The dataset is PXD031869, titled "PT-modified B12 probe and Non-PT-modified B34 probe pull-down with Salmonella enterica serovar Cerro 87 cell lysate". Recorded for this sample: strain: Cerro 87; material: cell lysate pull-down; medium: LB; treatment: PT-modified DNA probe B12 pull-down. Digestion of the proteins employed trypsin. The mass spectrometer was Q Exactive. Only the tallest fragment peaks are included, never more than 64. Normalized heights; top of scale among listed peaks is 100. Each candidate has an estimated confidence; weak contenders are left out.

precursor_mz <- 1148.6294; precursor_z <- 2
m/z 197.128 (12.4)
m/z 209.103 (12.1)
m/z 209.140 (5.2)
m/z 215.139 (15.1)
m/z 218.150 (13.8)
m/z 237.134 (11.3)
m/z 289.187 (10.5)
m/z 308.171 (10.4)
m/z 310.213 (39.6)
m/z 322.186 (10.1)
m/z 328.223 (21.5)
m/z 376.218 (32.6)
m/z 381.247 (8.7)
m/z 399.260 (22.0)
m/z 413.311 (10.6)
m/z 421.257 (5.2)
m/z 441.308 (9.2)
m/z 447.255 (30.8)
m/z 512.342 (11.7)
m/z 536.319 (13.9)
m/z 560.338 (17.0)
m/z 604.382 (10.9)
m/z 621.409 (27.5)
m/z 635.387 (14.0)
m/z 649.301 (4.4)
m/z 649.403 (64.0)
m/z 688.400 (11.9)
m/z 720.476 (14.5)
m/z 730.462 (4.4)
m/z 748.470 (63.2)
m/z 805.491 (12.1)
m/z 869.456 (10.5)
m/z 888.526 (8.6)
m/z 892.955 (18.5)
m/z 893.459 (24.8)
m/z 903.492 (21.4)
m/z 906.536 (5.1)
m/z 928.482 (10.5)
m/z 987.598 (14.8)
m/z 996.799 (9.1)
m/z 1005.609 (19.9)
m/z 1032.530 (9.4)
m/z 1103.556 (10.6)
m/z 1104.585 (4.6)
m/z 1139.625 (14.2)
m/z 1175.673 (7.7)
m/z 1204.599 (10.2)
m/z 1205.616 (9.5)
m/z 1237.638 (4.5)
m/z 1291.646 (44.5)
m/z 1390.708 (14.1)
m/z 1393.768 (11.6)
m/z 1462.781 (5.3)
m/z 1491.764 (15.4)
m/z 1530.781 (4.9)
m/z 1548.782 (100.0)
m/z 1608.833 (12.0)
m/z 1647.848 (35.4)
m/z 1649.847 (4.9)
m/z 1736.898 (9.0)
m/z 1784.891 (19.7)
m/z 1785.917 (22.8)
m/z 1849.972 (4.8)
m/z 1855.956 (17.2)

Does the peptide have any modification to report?
Modifications to report: none.

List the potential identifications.
ITLIAHVGTVSTAESQQLASAAK
Match probability: 0.99
Could also be: -

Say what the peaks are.
b2-H2O = 197.128 | AH internal = 209.103 | HV-CO internal = 209.140 | b2 = 215.139 | y2 = 218.150 | HV internal = 237.134 | y3 = 289.187 | AHV internal = 308.171 | b3-H2O = 310.213 | IAH internal = 322.186 | b3 = 328.223 | y4 = 376.218 | TLIA internal = 399.260 | a4 = 413.311 | IAHV internal = 421.257 | b4 = 441.308 | y5 = 447.255 | b5 = 512.342 | y6 = 560.338 | a6 = 621.409 | b6 = 649.403 | y7 = 688.400 | a7 = 720.476 | b7-H2O = 730.462 | b7 = 748.470 | b8 = 805.491 | b9-H2O = 888.526 | y18^2+ = 892.955 | y18^2+ 13C = 893.459 | y9 = 903.492 | b9 = 906.536 | y19^2+ = 928.482 | b10-H2O = 987.598 | b10 = 1005.609 | y10 = 1032.530 | y11 = 1103.556 | precursor-H2O^2+ = 1139.625 | b12-H2O = 1175.673 | y13 = 1291.646 | y14 = 1390.708 | b14 = 1393.768 | b15-H2O = 1462.781 | y15 = 1491.764 | y16-H2O = 1530.781 | y16 = 1548.782 | y17 = 1647.848 | b17 = 1736.898 | y18 = 1784.891 | y19 = 1855.956

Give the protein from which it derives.
N-acetylneuraminate lyase (nanA, Q8ZLQ6, Salmonella typhimurium), residues 74 to 96 (not unique: other genes encoding it, 2).

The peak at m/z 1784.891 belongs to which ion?
m/z 1784.891 = y18; the last 18 residues (HVGTVSTAESQQLASAAK), charge 1+.